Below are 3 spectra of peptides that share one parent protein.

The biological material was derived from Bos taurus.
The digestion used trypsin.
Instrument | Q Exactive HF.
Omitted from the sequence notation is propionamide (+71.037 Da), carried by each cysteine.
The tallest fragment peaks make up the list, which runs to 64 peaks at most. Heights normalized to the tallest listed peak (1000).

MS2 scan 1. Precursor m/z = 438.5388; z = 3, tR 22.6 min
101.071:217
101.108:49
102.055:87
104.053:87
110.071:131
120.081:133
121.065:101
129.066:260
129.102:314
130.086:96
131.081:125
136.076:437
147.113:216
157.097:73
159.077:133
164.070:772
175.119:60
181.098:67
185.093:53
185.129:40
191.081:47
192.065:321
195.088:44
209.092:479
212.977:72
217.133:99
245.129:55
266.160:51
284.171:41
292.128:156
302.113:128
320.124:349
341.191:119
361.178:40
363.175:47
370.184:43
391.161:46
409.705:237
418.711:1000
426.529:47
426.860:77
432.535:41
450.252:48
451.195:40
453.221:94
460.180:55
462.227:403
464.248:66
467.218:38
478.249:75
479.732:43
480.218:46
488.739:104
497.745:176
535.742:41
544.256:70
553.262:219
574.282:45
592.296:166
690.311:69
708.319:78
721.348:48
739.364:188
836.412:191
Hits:
- (+27.99)-YQASPFNHGHK (prob. 90%)
Fragment ions:
  101.071 Imm-Q
  101.108 Imm-K
  110.071 Imm-H
  120.081 Imm-F
  129.102 y1-H2O
  130.086 y1-NH3
  131.081 internal-AS-CO
  136.076 Imm-Y
  147.113 y1
  157.097 internal-SP-CO
  159.077 internal-AS
  164.070 a1
  185.093 internal-SP
  192.065 b1
  195.088 internal-HG
  217.133 internal-PF-CO
  245.129 internal-PF
  266.160 y2-H2O
  284.171 y2
  292.128 a2
  302.113 b2-H2O
  320.124 b2
  341.191 y3
  370.184 y6(2+)
  391.161 b3
  418.711 y7(2+)
  432.535 precursor-H2O(3+)
  453.221 y8-H2O(2+)
  460.180 b4-H2O
  462.227 y8(2+)
  478.249 y4
  488.739 y9-H2O(2+)
  497.745 y9(2+)
  553.262 y10-NH3(2+)
  592.296 y5
  690.311 internal-PFNHGH
  739.364 y6
  836.412 y7

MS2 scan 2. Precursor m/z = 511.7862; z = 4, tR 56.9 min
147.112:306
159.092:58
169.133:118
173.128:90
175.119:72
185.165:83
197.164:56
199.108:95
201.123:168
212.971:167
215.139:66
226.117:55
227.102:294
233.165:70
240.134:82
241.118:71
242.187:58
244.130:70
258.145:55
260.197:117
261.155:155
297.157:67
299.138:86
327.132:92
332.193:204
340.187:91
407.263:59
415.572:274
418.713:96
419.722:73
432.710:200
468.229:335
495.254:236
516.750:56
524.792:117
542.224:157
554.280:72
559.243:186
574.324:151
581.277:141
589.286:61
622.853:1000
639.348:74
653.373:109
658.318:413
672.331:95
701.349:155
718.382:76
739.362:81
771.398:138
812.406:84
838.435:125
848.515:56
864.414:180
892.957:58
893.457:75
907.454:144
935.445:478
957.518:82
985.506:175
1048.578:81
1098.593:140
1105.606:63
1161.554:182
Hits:
- KEWDLKPVADRAQ(+0.98)VFLK (prob. 90%)
Fragment ions:
  147.112 y1
  159.092 Imm-W
  240.134 b2-H2O
  241.118 b2-NH3
  242.187 y2-H2O
  258.145 b2
  260.197 y2
  407.263 y3
  415.572 y11(3+)
  524.792 y9(2+)
  542.224 b4-NH3
  559.243 b4
  574.324 y10(2+)
  622.853 y11(2+)
  639.348 y16(3+)
  672.331 b5
  892.957 b15(2+)
  893.457 b15(2+) 13C
  1048.578 y9

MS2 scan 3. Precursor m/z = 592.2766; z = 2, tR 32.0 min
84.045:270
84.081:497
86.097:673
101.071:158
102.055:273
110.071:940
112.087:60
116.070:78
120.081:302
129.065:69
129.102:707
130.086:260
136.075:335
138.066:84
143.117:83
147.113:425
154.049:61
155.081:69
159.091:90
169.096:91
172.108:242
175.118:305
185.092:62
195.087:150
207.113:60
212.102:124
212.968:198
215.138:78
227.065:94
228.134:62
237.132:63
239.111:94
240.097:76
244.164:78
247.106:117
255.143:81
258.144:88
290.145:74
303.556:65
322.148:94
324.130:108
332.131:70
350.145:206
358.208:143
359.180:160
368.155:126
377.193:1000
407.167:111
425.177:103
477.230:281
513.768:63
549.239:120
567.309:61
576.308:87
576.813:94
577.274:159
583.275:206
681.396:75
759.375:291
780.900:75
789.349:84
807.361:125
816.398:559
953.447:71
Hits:
- ETHGPLGDW(+15.99)R (prob. 90%)
Fragment ions:
  84.045 Imm-E-H2O
  86.097 Imm-L/I
  102.055 a1
  110.071 Imm-H
  112.087 Imm-R-NH3
  155.081 internal-GP
  159.091 Imm-W
  175.118 y1
  195.087 internal-HG
  239.111 internal-TH
  350.145 b3-H2O
  359.180 y2-H2O
  368.155 b3
  377.193 y2
  407.167 b4-H2O
  425.177 b4
  477.230 y8(2+)
  549.239 y4
  583.275 precursor-H2O(2+)
  759.375 y6
  789.349 b8-H2O
  807.361 b8
  816.398 y7
  953.447 y8

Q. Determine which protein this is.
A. Delta-1-pyrroline-5-carboxylate dehydrogenase, mitochondrial (ALDH4A1, A7YWE4).

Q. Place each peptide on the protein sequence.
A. YQASPFNHGHK (80-90), KEWDLKPVADRAQVFLK (114-130), ETHGPLGDWR (549-558).

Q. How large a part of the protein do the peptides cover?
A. 38 of its 563 residues (7%).